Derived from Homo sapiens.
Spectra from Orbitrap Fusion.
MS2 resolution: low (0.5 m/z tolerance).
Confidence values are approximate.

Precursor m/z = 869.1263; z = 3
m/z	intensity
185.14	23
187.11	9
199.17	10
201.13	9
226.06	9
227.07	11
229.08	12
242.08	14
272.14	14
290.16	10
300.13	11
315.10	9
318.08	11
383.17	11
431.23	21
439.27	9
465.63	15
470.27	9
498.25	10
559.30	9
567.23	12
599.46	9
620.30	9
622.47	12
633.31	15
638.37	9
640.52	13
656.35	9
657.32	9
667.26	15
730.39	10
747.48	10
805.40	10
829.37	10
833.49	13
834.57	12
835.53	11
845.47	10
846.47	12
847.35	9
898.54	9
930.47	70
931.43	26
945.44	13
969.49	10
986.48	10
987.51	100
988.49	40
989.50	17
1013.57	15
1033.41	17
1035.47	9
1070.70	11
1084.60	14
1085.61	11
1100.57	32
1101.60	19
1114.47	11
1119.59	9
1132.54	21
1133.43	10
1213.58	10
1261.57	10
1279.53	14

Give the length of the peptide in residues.
Residue count: 23.

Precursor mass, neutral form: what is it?
2604.357 Da [(m/z − 1.00728) × 3].

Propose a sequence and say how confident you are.
WMSETGIIDVFLLLGPSISDVFR[Label:13C(6)15N(4)] (0.99)

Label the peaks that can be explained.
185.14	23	y1
187.11	9	?
199.17	10	?
201.13	9	?
226.06	9	?
227.07	11	?
229.08	12	?
242.08	14	?
272.14	14	?
290.16	10	a2
300.13	11	b2-H2O
315.10	9	?
318.08	11	b2
383.17	11	?
431.23	21	y3
439.27	9	?
465.63	15	?
470.27	9	?
498.25	10	?
559.30	9	?
567.23	12	?
599.46	9	?
620.30	9	?
622.47	12	?
633.31	15	y5
638.37	9	?
640.52	13	b11(2+)
656.35	9	?
657.32	9	?
667.26	15	?
730.39	10	?
747.48	10	?
805.40	10	b7
829.37	10	?
833.49	13	y7
834.57	12	?
835.53	11	?
845.47	10	?
846.47	12	?
847.35	9	?
898.54	9	?
930.47	70	y8
931.43	26	y8 iso1
945.44	13	?
969.49	10	y9-H2O
986.48	10	?
987.51	100	y9
988.49	40	y9 iso1
989.50	17	?
1013.57	15	?
1033.41	17	b9
1035.47	9	?
1070.70	11	?
1084.60	14	?
1085.61	11	?
1100.57	32	y10
1101.60	19	y10 iso1
1114.47	11	b10-H2O
1119.59	9	?
1132.54	21	b10
1133.43	10	b10 iso1
1213.58	10	y11
1261.57	10	b11-H2O
1279.53	14	b11

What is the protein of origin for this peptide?
Neutral alpha-glucosidase AB (GANAB, Q14697), residues 355 to 377.

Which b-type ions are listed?
b2, b7, b9, b10 and b11.

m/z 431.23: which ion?
The ion y3 accounts for m/z 431.23: the last 3 residues (VFR), charge 1+.